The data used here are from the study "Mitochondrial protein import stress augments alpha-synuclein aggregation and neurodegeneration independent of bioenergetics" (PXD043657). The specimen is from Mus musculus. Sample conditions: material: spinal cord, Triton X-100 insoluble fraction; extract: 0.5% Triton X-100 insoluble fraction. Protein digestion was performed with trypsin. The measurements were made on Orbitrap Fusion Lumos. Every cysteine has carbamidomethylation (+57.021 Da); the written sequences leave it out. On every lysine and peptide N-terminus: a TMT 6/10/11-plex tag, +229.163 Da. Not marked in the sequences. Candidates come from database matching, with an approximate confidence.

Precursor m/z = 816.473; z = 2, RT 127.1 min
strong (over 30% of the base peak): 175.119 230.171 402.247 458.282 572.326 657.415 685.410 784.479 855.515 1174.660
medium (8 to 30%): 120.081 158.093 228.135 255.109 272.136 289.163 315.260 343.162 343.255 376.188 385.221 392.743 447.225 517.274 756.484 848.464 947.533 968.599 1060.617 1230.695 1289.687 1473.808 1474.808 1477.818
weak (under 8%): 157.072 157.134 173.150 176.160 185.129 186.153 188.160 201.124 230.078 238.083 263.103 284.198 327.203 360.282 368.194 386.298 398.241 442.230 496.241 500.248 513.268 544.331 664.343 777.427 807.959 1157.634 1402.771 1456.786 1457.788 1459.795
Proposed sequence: LDNLVAIFDINR, probability 99%
Chemical formula: C71[13C]4H123N18[15N]O21; Monoisotopic mass: 1630.9245 Da; Intensity explained: 87%; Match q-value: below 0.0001
Peak labels: 402.247: y3, 230.171: tag ion, 685.410: b4, 458.282: b2, 855.515: b6, 175.119: y1, 572.326: b3, 784.479: b5, 1174.660: y10, 657.415: a4, 272.136: y2-NH3, 315.260: a1, 343.255: b1, 848.464: y7, 947.533: y8, 968.599: b7, 1230.695: b9, 1289.687: y11, 120.081: Imm-F, 385.221: y3-NH3, 343.162: int. DNL, 289.163: y2, 376.188: int. IFD, 1060.617: y9, 447.225: int. AIFD, 756.484: a5, 228.135: int. NL, 158.093: y1-NH3, 517.274: y4, 544.331: a3, 230.078: int. DN, 185.129: int. AI, 664.343: y5, 777.427: y6, 1157.634: y10-NH3, 263.103: int. FD, 157.134: int. AI-CO, 500.248: y4-NH3, 327.203: int. NLV, 442.230: int. DNLV, 398.241: int. NLVA, 284.198: int. LVA, 807.959: precursor-NH3^2